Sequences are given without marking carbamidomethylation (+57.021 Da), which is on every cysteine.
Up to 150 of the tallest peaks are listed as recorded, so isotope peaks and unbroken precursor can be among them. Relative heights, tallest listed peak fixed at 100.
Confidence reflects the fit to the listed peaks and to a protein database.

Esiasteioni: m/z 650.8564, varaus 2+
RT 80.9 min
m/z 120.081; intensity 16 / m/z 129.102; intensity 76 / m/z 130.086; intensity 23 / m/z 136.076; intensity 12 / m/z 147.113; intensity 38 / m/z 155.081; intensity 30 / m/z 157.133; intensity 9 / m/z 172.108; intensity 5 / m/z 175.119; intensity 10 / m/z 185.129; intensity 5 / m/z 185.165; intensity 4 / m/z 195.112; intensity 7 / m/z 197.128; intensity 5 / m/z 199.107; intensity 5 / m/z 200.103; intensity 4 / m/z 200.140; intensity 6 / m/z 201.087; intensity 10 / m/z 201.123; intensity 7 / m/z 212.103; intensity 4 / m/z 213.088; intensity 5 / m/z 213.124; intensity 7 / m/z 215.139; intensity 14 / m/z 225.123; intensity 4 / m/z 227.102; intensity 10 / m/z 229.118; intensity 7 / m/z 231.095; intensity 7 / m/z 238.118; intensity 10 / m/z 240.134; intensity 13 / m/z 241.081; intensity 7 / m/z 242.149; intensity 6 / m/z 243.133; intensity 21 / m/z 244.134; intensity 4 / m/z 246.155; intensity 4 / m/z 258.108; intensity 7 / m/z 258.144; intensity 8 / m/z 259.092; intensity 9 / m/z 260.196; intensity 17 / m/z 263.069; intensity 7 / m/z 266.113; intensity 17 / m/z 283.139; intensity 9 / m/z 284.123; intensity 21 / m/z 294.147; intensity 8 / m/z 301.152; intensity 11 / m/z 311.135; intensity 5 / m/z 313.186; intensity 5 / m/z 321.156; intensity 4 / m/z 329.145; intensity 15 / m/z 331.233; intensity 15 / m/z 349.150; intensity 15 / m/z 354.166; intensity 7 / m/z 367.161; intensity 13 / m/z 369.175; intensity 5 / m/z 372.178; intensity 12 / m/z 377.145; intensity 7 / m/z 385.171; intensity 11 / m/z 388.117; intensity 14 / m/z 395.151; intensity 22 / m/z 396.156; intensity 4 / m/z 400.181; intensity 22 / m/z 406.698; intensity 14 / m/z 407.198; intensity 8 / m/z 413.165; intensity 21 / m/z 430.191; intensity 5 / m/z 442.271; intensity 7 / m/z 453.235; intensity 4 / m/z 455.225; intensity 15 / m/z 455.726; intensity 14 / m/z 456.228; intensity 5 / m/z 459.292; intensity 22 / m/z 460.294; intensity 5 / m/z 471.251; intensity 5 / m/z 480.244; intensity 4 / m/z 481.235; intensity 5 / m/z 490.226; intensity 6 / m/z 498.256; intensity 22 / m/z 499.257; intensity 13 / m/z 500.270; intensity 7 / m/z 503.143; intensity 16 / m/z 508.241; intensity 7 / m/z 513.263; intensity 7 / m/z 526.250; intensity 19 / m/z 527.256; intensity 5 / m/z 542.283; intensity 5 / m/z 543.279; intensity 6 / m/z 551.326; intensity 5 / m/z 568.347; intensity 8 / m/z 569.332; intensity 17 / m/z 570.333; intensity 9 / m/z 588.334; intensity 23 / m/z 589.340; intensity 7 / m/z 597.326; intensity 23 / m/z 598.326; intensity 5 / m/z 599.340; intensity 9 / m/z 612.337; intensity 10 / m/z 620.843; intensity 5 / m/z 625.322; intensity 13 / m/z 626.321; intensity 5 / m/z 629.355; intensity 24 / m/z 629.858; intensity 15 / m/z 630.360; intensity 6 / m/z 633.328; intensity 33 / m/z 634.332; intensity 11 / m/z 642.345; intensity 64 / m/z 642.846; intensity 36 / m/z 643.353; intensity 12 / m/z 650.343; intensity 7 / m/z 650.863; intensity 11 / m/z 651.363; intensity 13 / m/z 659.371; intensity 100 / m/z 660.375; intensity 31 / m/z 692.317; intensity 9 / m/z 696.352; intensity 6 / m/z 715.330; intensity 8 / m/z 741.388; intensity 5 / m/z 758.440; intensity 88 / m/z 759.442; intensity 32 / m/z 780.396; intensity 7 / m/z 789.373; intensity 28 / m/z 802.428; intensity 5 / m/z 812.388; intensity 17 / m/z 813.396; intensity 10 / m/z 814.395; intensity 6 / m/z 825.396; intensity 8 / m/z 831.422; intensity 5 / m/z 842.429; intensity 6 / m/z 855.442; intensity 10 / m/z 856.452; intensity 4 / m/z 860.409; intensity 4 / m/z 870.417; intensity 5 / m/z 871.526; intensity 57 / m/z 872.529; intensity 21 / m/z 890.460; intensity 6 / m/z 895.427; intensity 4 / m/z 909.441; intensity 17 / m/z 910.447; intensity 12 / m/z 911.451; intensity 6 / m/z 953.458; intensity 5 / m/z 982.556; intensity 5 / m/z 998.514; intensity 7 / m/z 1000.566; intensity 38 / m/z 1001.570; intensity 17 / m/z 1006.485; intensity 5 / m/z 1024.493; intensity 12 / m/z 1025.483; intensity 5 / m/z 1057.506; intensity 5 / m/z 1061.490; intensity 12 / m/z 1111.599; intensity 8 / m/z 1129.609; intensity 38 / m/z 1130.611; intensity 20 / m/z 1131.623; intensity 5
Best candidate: (carb)-KEELVAEQAIK (confidence 80%); else (carb)-KEELVAEQALK (confidence 20%)
The sequence fits with Ile and with Leu.
Peak labels (top candidate):
129.102,y1-H2O
130.086,y1-NH3
147.113,y1
157.133,internal AI-CO
172.108,b1
185.129,internal AI
200.103,internal QA
201.087,internal AE
215.139,internal EL-CO
225.123,internal EL-H2O
231.095,internal EE-CO
241.081,internal EE-H2O
243.133,internal EL
244.134,internal EL 13C
258.108,internal EQ
259.092,internal EE
260.196,y2
283.139,b2-H2O
284.123,b2-NH3
301.152,b2
311.135,internal AEQ-H2O
313.186,internal QAI
329.145,internal AEQ
331.233,y3
354.166,internal EEL-H2O
372.178,internal EEL
400.181,internal AEQA
413.165,b3-NH3
430.191,b3
459.292,y4
460.294,y4 13C
526.250,b4-NH3
527.256,b4-NH3 13C
543.279,b4
588.334,y5
589.340,y5 13C
625.322,b5-NH3
626.321,b5-NH3 13C
642.345,b5
643.353,b5 13C
650.863,precursor++
651.363,precursor++ 13C
659.371,y6
660.375,y6 13C
696.352,b6-NH3
758.440,y7
759.442,y7 13C
825.396,b7-NH3
842.429,b7
871.526,y8
872.529,y8 13C
953.458,b8-NH3
982.556,y9-H2O
1000.566,y9
1001.570,y9 13C
1024.493,b9-NH3
1111.599,y10-H2O
1129.609,y10
1130.611,y10 13C
1131.623,y10 13C2

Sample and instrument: The sample analysed here came from Homo sapiens. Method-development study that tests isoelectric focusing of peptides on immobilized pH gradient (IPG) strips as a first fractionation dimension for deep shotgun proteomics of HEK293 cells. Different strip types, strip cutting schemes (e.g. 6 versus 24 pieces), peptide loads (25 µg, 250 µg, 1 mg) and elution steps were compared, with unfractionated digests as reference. Recorded for this sample: run type: fraction series; strain: HEK293; material: cells; dose: 250 µg peptide; fraction: 02. The proteins underwent trypsin digestion. Tandem mass spectra were obtained by HCD.